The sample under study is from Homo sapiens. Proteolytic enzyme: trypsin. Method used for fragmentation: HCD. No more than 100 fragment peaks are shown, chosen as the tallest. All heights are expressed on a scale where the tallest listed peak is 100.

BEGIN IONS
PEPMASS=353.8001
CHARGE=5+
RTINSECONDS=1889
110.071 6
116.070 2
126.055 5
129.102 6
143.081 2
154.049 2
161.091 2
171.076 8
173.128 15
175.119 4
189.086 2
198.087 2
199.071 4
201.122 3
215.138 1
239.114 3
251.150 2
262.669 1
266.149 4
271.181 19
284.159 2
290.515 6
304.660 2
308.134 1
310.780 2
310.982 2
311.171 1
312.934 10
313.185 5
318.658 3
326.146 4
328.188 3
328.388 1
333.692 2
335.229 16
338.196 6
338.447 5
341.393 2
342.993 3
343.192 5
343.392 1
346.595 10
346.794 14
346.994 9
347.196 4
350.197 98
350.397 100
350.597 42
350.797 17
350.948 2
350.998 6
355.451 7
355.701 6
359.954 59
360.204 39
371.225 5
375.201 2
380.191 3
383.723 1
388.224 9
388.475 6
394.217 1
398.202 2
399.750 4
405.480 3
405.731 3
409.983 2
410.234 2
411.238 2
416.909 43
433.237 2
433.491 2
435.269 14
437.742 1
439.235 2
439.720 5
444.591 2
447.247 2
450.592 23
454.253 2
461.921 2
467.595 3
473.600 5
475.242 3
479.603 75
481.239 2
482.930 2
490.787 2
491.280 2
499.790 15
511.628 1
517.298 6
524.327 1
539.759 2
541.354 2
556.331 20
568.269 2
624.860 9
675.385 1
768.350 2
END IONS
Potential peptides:
#1 QSLSTHLEAEKPLRR, 99%
PTMs: none; Chemical formula: C75H129N25O24; Calculated monoisotopic mass: 1763.9642 Da; Share of listed intensity explained: 69%; Backbone bonds with an ion: 12 of 14; Protein: bMERB domain-containing protein 1 (BMERB1, Q96MC5); Precursor neutral mass: 1763.964 Da
Assignments:
imm H: 110.071
int. ST-CO: 161.091
int. ST-H2O: 171.076
int. SL-CO: 173.128
y1: 175.119
int. ST: 189.086
b2-H2O: 198.087
b2-NH3: 199.071
int. SL: 201.122
int. TH: 239.114
int. HL: 251.150
y4-NH3²⁺: 262.669
y4²⁺: 271.181
y7³⁺: 290.515
int. STH-H2O: 308.134
y13⁵⁺: 310.780
y13⁵⁺+i: 310.982
b3-H2O: 311.171
b6-H2O²⁺: 318.658
int. STH: 326.146
y14⁵⁺: 328.188
y14⁵⁺+i: 328.388
y5²⁺: 335.229
precursor-H2O⁵⁺: 350.197
precursor-NH3⁵⁺: 350.397
precursor-NH3⁵⁺+i: 350.597
precursor-NH3⁵⁺+2i: 350.797
precursor-NH3⁵⁺+3i: 350.998
y9³⁺: 371.225
b7-H2O²⁺: 375.201
int. HLE: 380.191
b4-H2O: 398.202
y6²⁺: 399.750
y10³⁺: 416.909
y7²⁺: 435.269
b8-H2O²⁺: 439.720
y11³⁺: 450.592
b9-H2O²⁺: 475.242
y12³⁺: 479.603
int. THLE: 481.239
y8-H2O²⁺: 490.787
y8-NH3²⁺: 491.280
y8²⁺: 499.790
y13³⁺: 517.298
y4-NH3: 524.327
b10-H2O²⁺: 539.759
y4: 541.354
y9²⁺: 556.331
y10²⁺: 624.860
y11²⁺: 675.385